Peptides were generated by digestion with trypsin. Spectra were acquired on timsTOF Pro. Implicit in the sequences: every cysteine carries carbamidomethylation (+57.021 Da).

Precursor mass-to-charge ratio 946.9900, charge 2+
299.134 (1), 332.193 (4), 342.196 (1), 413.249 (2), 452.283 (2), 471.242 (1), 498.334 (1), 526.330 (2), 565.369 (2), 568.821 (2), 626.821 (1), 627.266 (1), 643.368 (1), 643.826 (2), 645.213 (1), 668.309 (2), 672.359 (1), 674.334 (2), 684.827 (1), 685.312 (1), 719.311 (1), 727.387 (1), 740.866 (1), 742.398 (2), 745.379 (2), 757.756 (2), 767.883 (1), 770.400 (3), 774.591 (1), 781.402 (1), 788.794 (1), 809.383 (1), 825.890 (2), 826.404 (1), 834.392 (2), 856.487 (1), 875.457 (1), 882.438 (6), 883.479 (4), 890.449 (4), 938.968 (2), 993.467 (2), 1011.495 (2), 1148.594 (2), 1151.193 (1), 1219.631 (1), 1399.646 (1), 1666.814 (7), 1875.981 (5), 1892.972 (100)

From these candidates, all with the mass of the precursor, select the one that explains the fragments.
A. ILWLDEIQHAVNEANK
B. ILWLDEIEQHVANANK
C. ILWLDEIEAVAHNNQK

It is A, ILWLDEIQHAVNEANK.

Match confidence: 0.99
Assigned peaks: 332.19 -> y3, 413.25 -> b3, 471.24 -> int. LDEI, 526.33 -> b4, 626.82 -> y11^2, 674.33 -> y6, 727.39 -> y7-18, 740.87 -> y13^2, 745.38 -> y7, 770.40 -> b6, 781.40 -> b13^2, 882.44 -> y8, 883.48 -> b7, 890.45 -> y15^2, 993.47 -> y9-17, 1148.59 -> b9, 1219.63 -> b10, 1666.81 -> y14, 1892.97 -> p